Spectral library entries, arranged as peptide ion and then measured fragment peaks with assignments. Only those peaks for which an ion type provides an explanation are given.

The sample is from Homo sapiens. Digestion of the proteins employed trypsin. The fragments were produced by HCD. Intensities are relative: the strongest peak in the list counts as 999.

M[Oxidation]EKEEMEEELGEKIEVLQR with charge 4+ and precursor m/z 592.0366
175.12 232 y1
187.07 81 internal-GE
215.14 80 internal-EL-CO
233.09 556 internal-EM-CO
241.08 118 internal-EE-H2O
243.13 79 internal-EL
259.09 118 internal-EE
261.09 454 internal-EM
277.09 67 b2
300.16 66 internal-ELG
303.18 245 y2
315.17 75 internal-GEK
416.26 489 y3
428.25 167 internal-LGEK
443.28 97 y7²⁺
515.33 614 y4
518.23 91 internal-KEEM
526.70 80 b8²⁺
534.22 68 b4
536.31 582 y9²⁺
599.27 71 b5-CH4SO
644.37 999 y5
648.37 129 y11-H2O²⁺
648.87 147 y11-H2O²⁺ iso1
657.37 429 y11²⁺
663.27 156 b5
712.89 94 y12-H2O²⁺
721.90 187 y12²⁺
757.46 620 y6
786.42 100 y13²⁺
794.31 159 b6
885.55 135 y7
1052.39 91 b8
1071.61 86 y9
1181.43 169 b9
Confidence: good
Also possible: MEKEEM[Oxidation]EEELGEKIEVLQR (speculative)